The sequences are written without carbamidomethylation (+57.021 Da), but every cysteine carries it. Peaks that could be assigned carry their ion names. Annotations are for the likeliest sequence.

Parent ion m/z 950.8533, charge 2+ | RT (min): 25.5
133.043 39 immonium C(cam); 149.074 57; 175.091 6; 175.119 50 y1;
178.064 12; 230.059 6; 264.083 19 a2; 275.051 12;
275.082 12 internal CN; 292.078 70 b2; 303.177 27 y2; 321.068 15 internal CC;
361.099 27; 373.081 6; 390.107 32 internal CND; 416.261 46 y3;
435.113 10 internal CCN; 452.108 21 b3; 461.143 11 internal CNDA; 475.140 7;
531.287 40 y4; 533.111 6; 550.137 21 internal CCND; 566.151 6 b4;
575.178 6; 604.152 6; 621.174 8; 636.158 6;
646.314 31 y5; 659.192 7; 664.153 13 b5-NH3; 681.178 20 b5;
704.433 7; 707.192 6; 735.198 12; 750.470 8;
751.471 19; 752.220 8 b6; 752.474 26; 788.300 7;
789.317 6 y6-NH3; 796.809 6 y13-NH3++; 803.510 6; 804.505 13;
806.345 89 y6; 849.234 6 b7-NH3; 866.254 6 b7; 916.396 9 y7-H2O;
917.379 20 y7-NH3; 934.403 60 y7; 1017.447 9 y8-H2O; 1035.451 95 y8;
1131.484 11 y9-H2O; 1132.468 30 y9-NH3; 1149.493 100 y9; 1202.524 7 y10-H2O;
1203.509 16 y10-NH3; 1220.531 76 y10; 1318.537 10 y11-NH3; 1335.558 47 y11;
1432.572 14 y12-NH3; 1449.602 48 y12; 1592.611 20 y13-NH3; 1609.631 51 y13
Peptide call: MCCNDANTQCDDLQR
Confidence: 99%
Formula: C69H113N25O30S4
Precursor mass error: -2.5 ppm
Explained intensity: 82%
Cleavages seen: 13 of 14
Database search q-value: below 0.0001
Species: Dicentrarchus labrax
Neutral mass: 1899.692 Da

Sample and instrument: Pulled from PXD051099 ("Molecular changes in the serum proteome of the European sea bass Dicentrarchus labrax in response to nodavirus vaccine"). Sampled organism(s): Dicentrarchus labrax. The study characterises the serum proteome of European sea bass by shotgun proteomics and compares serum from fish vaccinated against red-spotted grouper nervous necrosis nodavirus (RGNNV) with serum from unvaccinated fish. Serum proteins run briefly into SDS-PAGE, excised as a single band, trypsin digested; peptides separated by reverse-phase nanoLC (Vanquish Neo) and analysed label-free on an Orbitrap Exploris 480. Sample details: material: blood serum. The proteins underwent trypsin digestion. Instrument used: Orbitrap Exploris 480.